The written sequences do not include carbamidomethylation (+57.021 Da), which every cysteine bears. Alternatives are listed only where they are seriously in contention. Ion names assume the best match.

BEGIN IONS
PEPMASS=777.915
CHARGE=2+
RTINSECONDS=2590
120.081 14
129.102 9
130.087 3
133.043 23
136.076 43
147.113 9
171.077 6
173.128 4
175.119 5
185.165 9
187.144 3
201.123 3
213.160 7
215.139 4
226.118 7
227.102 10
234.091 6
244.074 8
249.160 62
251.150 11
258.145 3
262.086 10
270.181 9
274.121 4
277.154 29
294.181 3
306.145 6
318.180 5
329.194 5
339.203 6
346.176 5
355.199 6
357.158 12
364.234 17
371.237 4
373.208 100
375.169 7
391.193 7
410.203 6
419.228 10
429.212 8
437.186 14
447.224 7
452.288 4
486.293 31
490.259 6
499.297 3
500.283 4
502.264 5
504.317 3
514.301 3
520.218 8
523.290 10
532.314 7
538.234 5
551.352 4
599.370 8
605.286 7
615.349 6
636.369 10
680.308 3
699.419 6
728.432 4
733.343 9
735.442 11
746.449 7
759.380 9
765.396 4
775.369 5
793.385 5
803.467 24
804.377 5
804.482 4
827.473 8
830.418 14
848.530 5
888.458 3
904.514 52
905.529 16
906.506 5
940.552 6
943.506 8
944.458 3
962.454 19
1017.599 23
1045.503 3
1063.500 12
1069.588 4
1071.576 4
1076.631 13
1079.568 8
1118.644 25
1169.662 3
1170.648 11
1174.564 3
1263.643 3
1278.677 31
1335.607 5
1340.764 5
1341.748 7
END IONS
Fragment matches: 147.113 is y1 +K; 373.208 is y3 +PE; 486.293 is y4 +L; 746.449 is y6 +FI; 803.467 is y7 +G; 904.514 is y8 +T; 1017.599 is y9 +I; 1118.644 is y10 +T; 1278.677 is y11 +C; 277.154 is b2 +YL; 437.186 is b3 +C; 538.234 is b4 +T; 129.102 is y1-H2O; 130.087 is y1-NH3; 258.145 is y2-H2O; 355.199 is y3-H2O; 728.432 is y6-H2O; 520.218 is b4-H2O; 249.160 is a2; 187.144 is internal TI-CO; 215.139 is internal TI; 227.102 is internal PE; 234.091 is internal CT-CO; 244.074 is internal CT-H2O; 262.086 is internal CT; 274.121 is internal LC; 306.145 is internal TGF; 318.180 is internal GFI; 357.158 is internal LCT-H2O; 375.169 is internal LCT; 419.228 is internal ITGF; 120.081 is imm. F; 133.043 is imm. C(cam); 136.076 is imm. Y
Best candidate: YLCTITGFILPEK, probability 99%
PTMs: only the fixed ones
Molecular formula: C73H115N15O20S
Bonds covered: 9 of 12
Source protein: Ribonuclease P protein subunit p40 (RPP40, O75818)
Position in protein: 277-289
Neutral mass: 1553.815 Da

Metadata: Taxonomy: Homo sapiens. Recorded for this sample: run type: fraction series; strain: Hep3B; material: cells; health: hepatocellular carcinoma; method: Q Exactive, data-dependent LC-MS/MS; fraction: fraction 18. Ion dissociation was performed by HCD.